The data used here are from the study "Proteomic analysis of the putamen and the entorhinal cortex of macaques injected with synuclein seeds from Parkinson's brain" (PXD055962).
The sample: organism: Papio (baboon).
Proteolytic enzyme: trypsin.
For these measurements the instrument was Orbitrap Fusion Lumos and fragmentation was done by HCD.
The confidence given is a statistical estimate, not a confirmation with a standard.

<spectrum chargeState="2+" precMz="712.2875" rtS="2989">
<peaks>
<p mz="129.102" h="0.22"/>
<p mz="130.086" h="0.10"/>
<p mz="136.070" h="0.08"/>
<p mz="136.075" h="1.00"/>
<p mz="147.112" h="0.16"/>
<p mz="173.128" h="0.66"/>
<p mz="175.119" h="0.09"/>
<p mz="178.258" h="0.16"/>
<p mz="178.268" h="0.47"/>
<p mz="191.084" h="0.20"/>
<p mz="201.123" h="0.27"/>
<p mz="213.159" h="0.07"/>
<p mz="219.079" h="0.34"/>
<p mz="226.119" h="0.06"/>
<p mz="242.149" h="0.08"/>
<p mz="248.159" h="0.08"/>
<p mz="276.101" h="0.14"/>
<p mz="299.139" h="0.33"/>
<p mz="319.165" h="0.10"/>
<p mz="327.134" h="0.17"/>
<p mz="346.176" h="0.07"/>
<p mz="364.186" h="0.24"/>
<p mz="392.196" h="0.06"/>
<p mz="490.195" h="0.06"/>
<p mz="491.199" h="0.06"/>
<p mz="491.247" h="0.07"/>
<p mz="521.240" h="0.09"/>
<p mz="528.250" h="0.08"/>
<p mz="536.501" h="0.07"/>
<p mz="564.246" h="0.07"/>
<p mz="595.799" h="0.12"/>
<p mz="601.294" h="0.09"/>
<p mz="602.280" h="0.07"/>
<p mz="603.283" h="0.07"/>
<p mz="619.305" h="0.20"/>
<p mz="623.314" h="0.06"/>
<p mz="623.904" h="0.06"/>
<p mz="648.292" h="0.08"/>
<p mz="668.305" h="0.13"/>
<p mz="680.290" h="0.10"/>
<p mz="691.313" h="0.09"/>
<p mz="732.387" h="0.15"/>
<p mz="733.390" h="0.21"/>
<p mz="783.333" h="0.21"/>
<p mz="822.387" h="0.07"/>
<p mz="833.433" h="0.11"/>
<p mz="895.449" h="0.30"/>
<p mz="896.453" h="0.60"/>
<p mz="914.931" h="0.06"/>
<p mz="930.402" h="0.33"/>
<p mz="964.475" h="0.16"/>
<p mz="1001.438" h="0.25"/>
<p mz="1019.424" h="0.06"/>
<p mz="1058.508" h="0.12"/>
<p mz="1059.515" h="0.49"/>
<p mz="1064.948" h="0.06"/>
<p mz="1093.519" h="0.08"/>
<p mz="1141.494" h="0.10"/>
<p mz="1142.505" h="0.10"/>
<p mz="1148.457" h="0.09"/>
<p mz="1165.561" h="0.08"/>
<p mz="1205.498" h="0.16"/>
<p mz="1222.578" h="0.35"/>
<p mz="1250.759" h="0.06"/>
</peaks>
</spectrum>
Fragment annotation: y1 (147.112); y3 (392.196); y4 (521.240); y5 (668.305); y6 (783.333); y7 (930.402); y8 (1001.438); y10 (1205.498); b2 (219.079); b3 (276.101); y1-H2O (129.102); y1-NH3 (130.086); y10-CH4SO (1141.494); a2 (191.084); prec-CH4SO++ (680.290); y10-CH4SO iso1 (1142.505)
Proposed sequence: M[+15.9949]AGM[+15.9949]AFDFENMK
Match probability: 99%
Alternative assignments: n/a
Mods: oxidation on M1 and oxidation on M4
Molecular formula: C60H90N14O20S3
Calculated monoisotopic mass: 1422.5618 Da
Precursor error: -0.9 ppm
Matched intensity: 25%
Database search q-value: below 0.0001
From protein: Rab GDP dissociation inhibitor (GDI1, A0A2I3NBC2)
Order not fixed by the main ion series: M1-A2, N10-M11